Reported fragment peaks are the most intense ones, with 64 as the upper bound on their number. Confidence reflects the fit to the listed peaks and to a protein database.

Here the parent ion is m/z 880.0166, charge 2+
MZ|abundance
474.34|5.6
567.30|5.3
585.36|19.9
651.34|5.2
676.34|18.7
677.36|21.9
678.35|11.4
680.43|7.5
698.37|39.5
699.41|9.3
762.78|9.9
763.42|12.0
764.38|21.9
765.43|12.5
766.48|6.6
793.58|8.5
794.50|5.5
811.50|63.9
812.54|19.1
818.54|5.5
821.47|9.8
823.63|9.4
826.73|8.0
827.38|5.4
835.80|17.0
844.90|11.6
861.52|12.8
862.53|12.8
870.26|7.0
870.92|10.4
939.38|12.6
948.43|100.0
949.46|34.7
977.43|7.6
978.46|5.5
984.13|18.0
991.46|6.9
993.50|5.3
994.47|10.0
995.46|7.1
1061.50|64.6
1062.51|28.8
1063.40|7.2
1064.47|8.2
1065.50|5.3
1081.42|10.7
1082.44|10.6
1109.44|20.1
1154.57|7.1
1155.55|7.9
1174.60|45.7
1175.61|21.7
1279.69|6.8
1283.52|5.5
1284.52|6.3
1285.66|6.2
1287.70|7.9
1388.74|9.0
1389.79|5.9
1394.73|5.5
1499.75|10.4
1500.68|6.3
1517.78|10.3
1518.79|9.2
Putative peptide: IKETLILPYVDVDLK
Conf.: 99%
Competing matches: none found
Formula: C83H139N17O24
Calculated monoisotopic mass: 1758.0179 Da
Precursor mass error: +0.4 ppm
Backbone bonds with an ion: 9 of 14
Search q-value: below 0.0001
Observed mass: 1758.019 Da
Order not shown by the fragments: P8-D11, V12-D13, L14-K15
Peak annotations:
m/z 474.34: y(4)
m/z 567.30: b(5)-18
m/z 585.36: b(5)
m/z 680.43: b(6)-18
m/z 698.37: b(6)
m/z 699.41: b(6) iso1
m/z 811.50: b(7)
m/z 812.54: b(7) iso1
m/z 823.63: y(14)^2
m/z 870.92: parent-18^2
m/z 948.43: y(8)
m/z 949.46: y(8) iso1
m/z 1061.50: y(9)
m/z 1062.51: y(9) iso1
m/z 1174.60: y(10)
m/z 1175.61: y(10) iso1
m/z 1285.66: b(11)
m/z 1287.70: y(11)
m/z 1388.74: y(12)
m/z 1389.79: y(12) iso1
m/z 1499.75: b(13)
m/z 1517.78: y(13)
m/z 1518.79: y(13) iso1

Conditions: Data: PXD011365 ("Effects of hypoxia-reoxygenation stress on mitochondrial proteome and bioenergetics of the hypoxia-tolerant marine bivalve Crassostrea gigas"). The origin of the sample is Magallana gigas. Sample conditions: material: gill mitochondria; extract: phosphoprotein-enriched mitochondrial proteins. The peptides come from proteins digested with trypsin. Fragments were measured at unit resolution, so match them within 0.5 m/z.